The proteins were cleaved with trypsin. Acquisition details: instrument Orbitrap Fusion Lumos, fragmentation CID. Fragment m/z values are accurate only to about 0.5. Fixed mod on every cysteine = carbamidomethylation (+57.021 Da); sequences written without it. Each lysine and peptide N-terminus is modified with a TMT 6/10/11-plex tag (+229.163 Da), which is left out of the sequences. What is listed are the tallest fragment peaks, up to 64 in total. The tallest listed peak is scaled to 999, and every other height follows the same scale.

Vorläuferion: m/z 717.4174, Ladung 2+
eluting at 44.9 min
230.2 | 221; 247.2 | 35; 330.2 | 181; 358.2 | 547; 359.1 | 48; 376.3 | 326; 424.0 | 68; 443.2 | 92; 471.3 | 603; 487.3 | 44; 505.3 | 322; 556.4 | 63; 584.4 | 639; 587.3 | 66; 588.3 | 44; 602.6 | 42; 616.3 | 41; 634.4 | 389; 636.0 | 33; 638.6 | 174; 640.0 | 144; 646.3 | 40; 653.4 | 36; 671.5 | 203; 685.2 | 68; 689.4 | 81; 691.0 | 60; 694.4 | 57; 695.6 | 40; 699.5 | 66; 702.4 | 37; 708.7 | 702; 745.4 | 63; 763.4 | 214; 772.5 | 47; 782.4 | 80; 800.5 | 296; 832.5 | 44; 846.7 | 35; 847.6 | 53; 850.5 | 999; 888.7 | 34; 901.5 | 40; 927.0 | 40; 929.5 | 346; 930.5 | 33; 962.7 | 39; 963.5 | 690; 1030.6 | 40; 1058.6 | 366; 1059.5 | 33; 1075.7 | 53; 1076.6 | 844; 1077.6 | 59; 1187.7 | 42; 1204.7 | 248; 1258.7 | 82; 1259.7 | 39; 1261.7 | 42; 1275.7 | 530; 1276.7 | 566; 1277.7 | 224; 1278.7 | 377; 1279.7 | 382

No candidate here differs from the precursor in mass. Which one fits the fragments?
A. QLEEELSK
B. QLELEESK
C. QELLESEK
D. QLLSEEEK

Choice D (QLLSEEEK). The matched b and y ions number 6 for A, 6 for B, 7 for C and 14 for D.

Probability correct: 0.99
Peak annotations: a1 330.2, b1 358.2, b1+i 359.1, y1 376.3, a2 443.2, b2 471.3, y2-18 487.3, y2 505.3, a3 556.4, b3 584.4, y3-18 616.3, y3 634.4, b4-18 653.4, b4 671.5, parent-18^2 708.7, y4-18 745.4, y4 763.4, a5 772.5, b5-18 782.4, b5 800.5, y5-18 832.5, y5 850.5, a6 901.5, b6 929.5, b6+i 930.5, y6 963.5, a7 1030.6, b7 1058.6, y7 1076.6, y7+i 1077.6